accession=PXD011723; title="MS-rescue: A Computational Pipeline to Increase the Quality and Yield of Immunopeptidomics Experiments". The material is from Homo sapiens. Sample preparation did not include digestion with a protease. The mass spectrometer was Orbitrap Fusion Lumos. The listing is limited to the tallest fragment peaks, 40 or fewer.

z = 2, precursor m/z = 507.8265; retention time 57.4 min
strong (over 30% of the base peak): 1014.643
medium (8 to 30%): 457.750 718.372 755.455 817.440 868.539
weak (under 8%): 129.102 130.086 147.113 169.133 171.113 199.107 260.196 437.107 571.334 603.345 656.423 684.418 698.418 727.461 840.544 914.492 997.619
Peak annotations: y1 +K = 147.113; y2 +I = 260.196; b5 = 571.334; b6 +L = 684.418; b7 +A = 755.455; b8 +I = 868.539; y1-H2O = 129.102; y1-NH3 = 130.086; a6 = 656.423; a7 = 727.461; a8 = 840.544; prec = 1014.643
Best match: RLFPGLAIK
P(correct): 0.99
Explained intensity: 76%
Backbone bonds with an ion: 4 of 8
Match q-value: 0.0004
Organism: Homo sapiens
Order not shown by the fragments: R1-G5
Probably mixed in: TPVDDRISL (2+), giving b2 = 199.107; y5 = 603.345; y6 = 718.372; y7 = 817.440; y8 = 914.492